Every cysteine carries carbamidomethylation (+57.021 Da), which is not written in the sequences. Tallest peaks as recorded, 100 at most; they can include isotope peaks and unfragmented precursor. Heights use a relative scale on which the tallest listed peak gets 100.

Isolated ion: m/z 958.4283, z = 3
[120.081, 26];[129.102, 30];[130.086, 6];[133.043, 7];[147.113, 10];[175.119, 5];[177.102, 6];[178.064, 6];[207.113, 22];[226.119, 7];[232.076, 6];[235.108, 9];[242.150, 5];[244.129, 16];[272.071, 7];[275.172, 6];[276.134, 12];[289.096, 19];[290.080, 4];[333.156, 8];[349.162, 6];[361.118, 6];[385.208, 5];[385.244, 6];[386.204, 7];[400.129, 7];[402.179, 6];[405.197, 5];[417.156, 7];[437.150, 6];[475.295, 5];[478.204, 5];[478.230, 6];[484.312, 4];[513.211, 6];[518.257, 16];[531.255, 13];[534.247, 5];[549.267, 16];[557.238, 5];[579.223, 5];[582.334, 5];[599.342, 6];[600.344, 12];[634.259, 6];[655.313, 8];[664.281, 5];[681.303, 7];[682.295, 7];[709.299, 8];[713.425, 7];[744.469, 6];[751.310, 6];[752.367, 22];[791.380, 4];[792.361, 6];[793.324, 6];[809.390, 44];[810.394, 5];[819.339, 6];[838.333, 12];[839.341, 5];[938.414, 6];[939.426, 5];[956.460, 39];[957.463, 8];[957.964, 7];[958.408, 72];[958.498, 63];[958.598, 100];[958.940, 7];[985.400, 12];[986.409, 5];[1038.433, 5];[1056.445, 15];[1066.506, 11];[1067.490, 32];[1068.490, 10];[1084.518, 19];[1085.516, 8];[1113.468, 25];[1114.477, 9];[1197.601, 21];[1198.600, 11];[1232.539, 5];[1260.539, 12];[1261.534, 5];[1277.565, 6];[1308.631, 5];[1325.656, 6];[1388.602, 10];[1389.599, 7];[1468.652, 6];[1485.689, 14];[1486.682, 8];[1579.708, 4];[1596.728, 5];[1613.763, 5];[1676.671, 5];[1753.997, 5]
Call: SFDKACEFAGFQCQIQFGPHNEQK (confidence 0.99)
Modifications: only the fixed ones | Calculated monoisotopic mass: 2872.2697 Da | Share of listed intensity explained: 65% | Bonds covered: 20 of 23 | Organism: Homo sapiens
Interpreted peaks: 120.081: F immonium, 129.102: y1-H2O, 130.086: y1-NH3, 133.043: C(cam) immonium, 147.113: y1, 207.113: a2, 232.076: internal AC, 235.108: b2, 242.150: internal QI, 244.129: internal DK, 272.071: internal CE-H2O, 275.172: y2, 276.134: internal FQ, 289.096: internal QC, 290.080: internal CE, 333.156: internal GFQ, 349.162: internal PHN, 361.118: internal ACE, 386.204: y3-H2O, 402.179: internal CQI, 405.197: y7++, 417.156: internal QCQ, 437.150: internal CEF, 478.204: internal PHNE, 478.230: b4, 518.257: y4, 531.255: b5-H2O, 534.247: y9-NH3++, 549.267: b5, 557.238: b10++, 655.313: y5, 681.303: a6, 709.299: b6, 752.367: y6, 791.380: y7-H2O, 792.361: y7-NH3, 809.390: y7, 810.394: y7 M+1, 838.333: b7, 839.341: b7 M+1, 956.460: y8, 957.463: y8 M+1, 985.400: b8, 986.409: b8 M+1, 1038.433: b9-H2O, 1056.445: b9, 1066.506: y9-H2O, 1067.490: y9-NH3, 1068.490: y9-NH3 M+1, 1084.518: y9, 1085.516: y9 M+1, 1113.468: b10, 1114.477: b10 M+1, 1197.601: y10, 1198.600: y10 M+1, 1232.539: a11, 1260.539: b11, 1261.534: b11 M+1, 1308.631: y11-NH3, 1325.656: y11, 1388.602: b12, 1389.599: b12 M+1, 1468.652: y12-NH3, 1485.689: y12, 1486.682: y12 M+1, 1596.728: y13-NH3, 1613.763: y13, 1676.671: b14

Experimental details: The sample originates from Homo sapiens. Sample details: clinical group: histologically normal; time: adult; material: natural killer cells; extract: basic reversed-phase peptide fractionation; method: basic reversed-phase fractionation, LTQ Orbitrap Elite; fraction: 16. Note that fragmentation was by HCD.